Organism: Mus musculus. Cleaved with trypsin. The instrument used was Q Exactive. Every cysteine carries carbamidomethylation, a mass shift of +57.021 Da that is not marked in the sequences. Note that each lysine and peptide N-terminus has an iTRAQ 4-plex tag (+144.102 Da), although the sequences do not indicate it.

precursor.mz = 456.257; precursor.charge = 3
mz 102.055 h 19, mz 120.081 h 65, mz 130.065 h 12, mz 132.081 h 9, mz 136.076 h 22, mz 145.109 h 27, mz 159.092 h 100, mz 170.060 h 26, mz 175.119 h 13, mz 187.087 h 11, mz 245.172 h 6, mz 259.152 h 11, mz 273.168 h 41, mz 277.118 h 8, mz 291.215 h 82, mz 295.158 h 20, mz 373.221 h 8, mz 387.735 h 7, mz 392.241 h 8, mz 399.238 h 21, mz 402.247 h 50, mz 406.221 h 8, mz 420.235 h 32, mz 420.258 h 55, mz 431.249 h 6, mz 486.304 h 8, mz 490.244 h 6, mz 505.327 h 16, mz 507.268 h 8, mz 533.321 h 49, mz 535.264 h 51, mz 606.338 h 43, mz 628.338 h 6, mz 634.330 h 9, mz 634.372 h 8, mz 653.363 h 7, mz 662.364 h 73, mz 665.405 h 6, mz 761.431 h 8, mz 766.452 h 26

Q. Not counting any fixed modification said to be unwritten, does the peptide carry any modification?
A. No reportable modification.

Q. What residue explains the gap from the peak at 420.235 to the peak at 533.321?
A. A residue mass of 113.084, that of leucine or isoleucine (L/I), matches the observed gap of 113.086.

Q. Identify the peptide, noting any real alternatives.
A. QFLEVWEK
Conf.: confident, 99%

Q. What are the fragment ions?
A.
mz,ion
102.055,Imm-E
120.081,Imm-F
145.109,whole tag
159.092,Imm-W
245.172,a1
273.168,b1
291.215,y1
295.158,y3-NH3 2+
392.241,a2
402.247,y2-H2O
420.235,b2
420.258,y2
505.327,a3
533.321,b3
606.338,y3
634.372,a4
662.364,b4
761.431,b5

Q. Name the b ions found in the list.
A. b1, b2, b3, b4 and b5.

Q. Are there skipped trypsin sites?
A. There are none.